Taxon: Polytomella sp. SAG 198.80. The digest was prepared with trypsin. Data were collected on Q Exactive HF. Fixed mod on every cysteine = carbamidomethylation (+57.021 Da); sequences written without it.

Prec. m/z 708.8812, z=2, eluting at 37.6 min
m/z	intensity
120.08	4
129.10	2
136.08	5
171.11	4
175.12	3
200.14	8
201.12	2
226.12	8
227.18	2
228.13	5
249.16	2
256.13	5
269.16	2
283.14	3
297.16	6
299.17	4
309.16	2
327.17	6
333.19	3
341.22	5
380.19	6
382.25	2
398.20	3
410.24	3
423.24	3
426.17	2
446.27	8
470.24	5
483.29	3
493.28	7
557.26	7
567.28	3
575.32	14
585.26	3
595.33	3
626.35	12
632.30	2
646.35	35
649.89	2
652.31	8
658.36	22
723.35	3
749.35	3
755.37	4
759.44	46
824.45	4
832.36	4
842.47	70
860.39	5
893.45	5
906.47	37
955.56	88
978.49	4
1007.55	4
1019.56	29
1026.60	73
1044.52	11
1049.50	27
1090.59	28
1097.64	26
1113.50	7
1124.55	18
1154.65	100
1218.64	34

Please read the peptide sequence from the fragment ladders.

The precursor at m/z 708.8812, charge 2+, has a neutral mass of 1415.748 Da.

Series: y; read from: C-terminus; start: water plus a proton (19.018):
y1 175.12: +156.10 = R
y3 333.19: +158.07 = a gap (could be A + S, or G + T, in either order)
y4 446.27: +113.08 = L/I
y5 575.32: +129.05 = E
y6 646.35: +71.03 = A
y7 759.44: +113.09 = L/I
y8 906.47: +147.03 = M(+15.99)
y9 1019.56: +113.09 = L/I
y10 1090.59: +71.03 = A
y? 1218.64: +128.05 = a gap (could be Q, or A + G, in either order)
Going from the last y ion to the whole peptide (MH+): 198.12 = a gap (could be P + T, in either order)

b series, read from the N-terminus, beginning at a proton (1.007):
b? 256.13: +255.12 = a gap, not read here
b? 327.17: +71.04 = A
b? 398.20: +71.03 = A

b 256.13 plus y 1218.64 differs from the neutral mass plus two protons by 57.01 = G

These steps get as far as [198.12]GAALM(ox)LAEL[158.07]R, leaving the gaps open. Each L may be isoleucine.

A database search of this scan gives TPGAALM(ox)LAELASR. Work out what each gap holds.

198.12 = TP (calculated 198.100)
158.07 = AS (calculated 158.069)
Total: 1415.744 Da calculated, 1415.748 Da from the precursor.

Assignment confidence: firm
Fragment matches: 171.11 a2, 175.12 y1, 226.12 int PGA, 228.13 a3, 256.13 b3, 297.16 int PGAA, 299.17 a4, 309.16 b4-H2O, 327.17 b4, 333.19 y3, 380.19 b5-H2O, 398.20 b5, 410.24 int PGAAL, 446.27 y4, 493.28 b6-H2O, 575.32 y5, 626.35 y13-CH4SO++, 646.35 y6, 658.36 y13++, 759.44 y7, 842.47 y8-CH4SO, 906.47 y8, 955.56 y9-CH4SO, 1019.56 y9, 1026.60 y10-CH4SO, 1090.59 y10, 1154.65 y12-CH4SO, 1218.64 y12